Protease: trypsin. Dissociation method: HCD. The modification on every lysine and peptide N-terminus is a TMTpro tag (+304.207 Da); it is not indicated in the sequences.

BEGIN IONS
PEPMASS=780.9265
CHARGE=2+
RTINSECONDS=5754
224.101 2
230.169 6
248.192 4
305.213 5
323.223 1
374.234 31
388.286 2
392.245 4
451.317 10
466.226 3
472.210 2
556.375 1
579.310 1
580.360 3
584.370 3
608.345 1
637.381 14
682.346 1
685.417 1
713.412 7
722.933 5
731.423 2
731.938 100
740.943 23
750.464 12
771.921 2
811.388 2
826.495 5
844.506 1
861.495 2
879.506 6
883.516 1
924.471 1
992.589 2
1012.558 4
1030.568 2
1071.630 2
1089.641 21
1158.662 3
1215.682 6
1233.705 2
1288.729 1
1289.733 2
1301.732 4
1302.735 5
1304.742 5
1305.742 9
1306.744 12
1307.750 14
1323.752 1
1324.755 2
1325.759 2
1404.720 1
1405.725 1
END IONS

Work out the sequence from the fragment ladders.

The uncharged mass of the precursor at m/z 780.9265 (2+) is 1559.838 Da.

y ions in order from the C-terminus, measured from water plus a proton (19.018):
y1 451.317: +432.299 = K(+304.21)
y2 580.360: +129.043 = E
y3 637.381: +57.021 = G
y4 750.464: +113.083 = L/I
y5 879.506: +129.042 = E
y6 992.589: +113.083 = L/I
y7 1089.641: +97.052 = P
The last y ion falls 471.20 short of MH+, which corresponds to S(+79.97) with the terminal +304.21

Starting from a proton (1.007), the b series reads from the N-terminus:
b1 472.210: +471.203 = S(+79.97) with the terminal +304.21
b3 682.346: +210.136 = a gap that may be L/I + P (this step gives no order)
b4 811.388: +129.042 = E
b5 924.471: +113.083 = L/I
Subtracting water and the last b ion from MH+: 618.36 = a gap that may be K(+304.21) + W (this step gives no order)

The peptide that matches is S[Phospho]PLELGEK, with a calculated mass of 1559.846 Da. The steps do not tell L from I, so the letters chosen there are not shown by the ladders.

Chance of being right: 99%
Ions assigned: 305.213: whole tag; 451.317: y1; 472.210: b1; 580.360: y2; 584.370: b3-H3PO4; 637.381: y3; 682.346: b3; 713.412: b4-H3PO4; 731.938: parent-H3PO4 2+; 750.464: y4; 771.921: parent-H2O 2+; 811.388: b4; 826.495: b5-H3PO4; 861.495: y5-H2O; 879.506: y5; 883.516: b6-H3PO4; 924.471: b5; 992.589: y6; 1012.558: b7-H3PO4; 1071.630: y7-H2O; 1089.641: y7